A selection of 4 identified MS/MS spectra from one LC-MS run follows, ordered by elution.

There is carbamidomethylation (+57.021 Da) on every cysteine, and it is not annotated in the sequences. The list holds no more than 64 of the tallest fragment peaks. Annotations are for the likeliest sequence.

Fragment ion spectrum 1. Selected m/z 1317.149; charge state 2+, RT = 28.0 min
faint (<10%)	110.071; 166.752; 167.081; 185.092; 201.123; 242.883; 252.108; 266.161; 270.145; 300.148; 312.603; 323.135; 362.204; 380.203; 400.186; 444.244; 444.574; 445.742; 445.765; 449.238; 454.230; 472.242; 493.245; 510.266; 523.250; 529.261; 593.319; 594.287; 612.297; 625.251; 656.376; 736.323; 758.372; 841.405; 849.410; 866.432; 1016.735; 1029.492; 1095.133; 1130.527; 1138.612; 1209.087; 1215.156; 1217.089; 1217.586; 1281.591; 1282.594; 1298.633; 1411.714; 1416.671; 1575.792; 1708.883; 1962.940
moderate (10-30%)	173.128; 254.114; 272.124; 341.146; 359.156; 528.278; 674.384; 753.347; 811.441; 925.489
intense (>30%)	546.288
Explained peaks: y3+ (362.204); y4+ (449.238); y5+ (546.288); y6+ (674.384); y7+ (811.441); y8+ (925.489); y10+ (1138.612); y11+ (1298.633); y12+ (1411.714); y22++ (1217.089); b2+ (201.123); b5+ (472.242); y5-H2O+ (528.278); y5-NH3+ (529.261); y6-H2O+ (656.376); y11-NH3+ (1281.591); b5-H2O+ (454.230); a2+ (173.128); a5+ (444.244); internal PS-H2O (167.081); internal PS (185.092); internal NH (252.108); internal PSS-H2O (254.114); internal HK (266.161); internal PSS (272.124); internal PSSS (359.156); internal NHK (380.203); internal PSNT (400.186); imm. H (110.071); y22++ 13C (1217.586); y11-NH3+ 13C (1282.594)
Rank 1: TVPSSSLGTQTYICNVNHKPSNTK
Chance of being right: 90%
Other candidates: none
Modifications: only the fixed ones; Chemical formula: C111H181N33O39S; Calculated monoisotopic mass: 2632.2915 Da; Measured neutral mass: 2632.283 Da

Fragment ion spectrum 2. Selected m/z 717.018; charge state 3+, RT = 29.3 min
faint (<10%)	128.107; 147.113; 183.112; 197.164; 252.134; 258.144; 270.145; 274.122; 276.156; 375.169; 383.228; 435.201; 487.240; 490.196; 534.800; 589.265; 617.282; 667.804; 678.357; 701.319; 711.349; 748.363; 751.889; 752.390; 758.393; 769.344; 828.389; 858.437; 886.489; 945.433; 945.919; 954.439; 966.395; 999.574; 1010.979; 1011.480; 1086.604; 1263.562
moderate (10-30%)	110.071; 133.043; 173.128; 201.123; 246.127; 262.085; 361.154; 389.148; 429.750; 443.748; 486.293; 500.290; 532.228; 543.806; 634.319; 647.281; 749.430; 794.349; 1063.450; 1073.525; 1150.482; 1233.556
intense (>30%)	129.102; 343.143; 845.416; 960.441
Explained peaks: y1+ (147.113); y3+ (435.201); y5+ (647.281); y6+ (794.349); y8+ (966.395); y9+ (1063.450); y9++ (532.228); y10+ (1150.482); y11+ (1263.562); y13++ (769.344); y16++ (954.439); y17++ (1010.979); b6+ (749.430); b7+ (886.489); b7++ (443.748); b8+ (999.574); b8++ (500.290); b9+ (1086.604); b9++ (543.806); b12++ (678.357); b13++ (751.889); y1-H2O+ (129.102); y2-NH3+ (258.144); y16-H2O++ (945.433); y16-NH3++ (945.919); b9-H2O++ (534.800); prec-NH3+++ (711.349); imm. H (110.071); imm. C(cam) (133.043); b13++ 13C (752.390); y17++ 13C (1011.480)
Rank 1: KIQLEHHISPGDFPDCQK
Chance of being right: 99%
Other candidates: none
Modifications: only the fixed ones; Chemical formula: C94H145N27O29S; Calculated monoisotopic mass: 2148.0422 Da; Measured neutral mass: 2148.032 Da

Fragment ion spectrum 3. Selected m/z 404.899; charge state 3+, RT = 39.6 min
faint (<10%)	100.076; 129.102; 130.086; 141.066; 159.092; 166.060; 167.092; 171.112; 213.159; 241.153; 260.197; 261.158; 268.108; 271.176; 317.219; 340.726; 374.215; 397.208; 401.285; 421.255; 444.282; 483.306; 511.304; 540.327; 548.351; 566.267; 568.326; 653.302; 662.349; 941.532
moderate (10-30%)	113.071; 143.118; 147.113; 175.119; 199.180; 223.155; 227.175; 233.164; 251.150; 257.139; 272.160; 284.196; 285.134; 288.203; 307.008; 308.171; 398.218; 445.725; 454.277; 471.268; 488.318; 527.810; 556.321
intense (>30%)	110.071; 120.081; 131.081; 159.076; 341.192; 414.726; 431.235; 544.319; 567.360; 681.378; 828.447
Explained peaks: y1+ (175.119); y3+ (374.215); y4+ (431.235); y5+ (544.319); y6+ (681.378); y6++ (341.192); y7+ (828.447); y7++ (414.726); y8+ (941.532); y8++ (471.268); y9++ (527.810); y10++ (556.321); b2+ (159.076); b3+ (272.160); b2-H2O+ (141.066); a2+ (131.081); internal GL-CO (143.118); internal GL (171.112); internal LI-CO (199.180); internal HL-CO (223.155); internal LI (227.175); internal IF-CO (233.164); internal HL (251.150); internal FH-CO (257.139); internal IF (261.158); internal GLI (284.196); internal FH (285.134); internal HLG (308.171); internal IFH (398.218); internal LIFH (511.304); imm. H (110.071); imm. F (120.081)
Rank 1: TGLIFHLGQAR
Chance of being right: 99%
Other candidates: none
Modifications: none; Chemical formula: C55H89N17O14; Calculated monoisotopic mass: 1211.6775 Da; Measured neutral mass: 1211.675 Da

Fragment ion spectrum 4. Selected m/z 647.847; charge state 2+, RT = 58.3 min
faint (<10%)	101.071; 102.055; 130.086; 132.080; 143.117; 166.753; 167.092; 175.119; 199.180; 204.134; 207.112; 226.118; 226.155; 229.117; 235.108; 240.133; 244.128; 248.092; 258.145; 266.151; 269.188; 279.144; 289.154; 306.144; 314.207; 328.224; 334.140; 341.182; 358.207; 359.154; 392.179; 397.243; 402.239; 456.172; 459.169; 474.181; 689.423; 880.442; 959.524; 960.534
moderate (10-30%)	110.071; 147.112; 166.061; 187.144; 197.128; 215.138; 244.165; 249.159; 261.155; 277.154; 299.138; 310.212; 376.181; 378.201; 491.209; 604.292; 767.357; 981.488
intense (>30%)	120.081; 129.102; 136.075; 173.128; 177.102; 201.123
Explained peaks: y1+ (147.112); y2+ (261.155); y3+ (376.181); y4+ (491.209); y5+ (604.292); y6+ (767.357); y7+ (880.442); y8+ (981.488); b2+ (201.123); b3+ (314.207); y1-H2O+ (129.102); y1-NH3+ (130.086); y2-NH3+ (244.128); y3-NH3+ (359.154); y4-NH3+ (474.181); b4-H2O+ (397.243); a2+ (173.128); internal LT-CO (187.144); internal LT-H2O (197.128); internal LT (215.138); internal LD (229.117); internal LY-CO (249.159); internal LY (277.154); internal LLT-H2O (310.212); internal LLT (328.224); internal TLY (378.201); internal YLD (392.179); imm. Y (136.075)
Rank 1: SLLTLYLDN(+0.98)NK
Chance of being right: 90%
Other candidates: SLLTLYLDNN(+0.98)K 10%
The peaks do not settle the modification site.
Modifications: deamidation on N9; Chemical formula: C58H95N13O20; Calculated monoisotopic mass: 1293.6816 Da; Measured neutral mass: 1293.679 Da

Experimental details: organism=Homo sapiens. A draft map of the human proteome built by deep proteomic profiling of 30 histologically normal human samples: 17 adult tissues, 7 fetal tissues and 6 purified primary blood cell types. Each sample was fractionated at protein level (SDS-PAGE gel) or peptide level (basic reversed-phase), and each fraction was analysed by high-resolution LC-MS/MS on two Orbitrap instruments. Sample conditions: clinical group: histologically normal; time: adult; material: lung; extract: SDS-PAGE gel protein fractionation; method: gel fractionation, LTQ Orbitrap Velos; fraction: 24. Peptide fragmentation: HCD.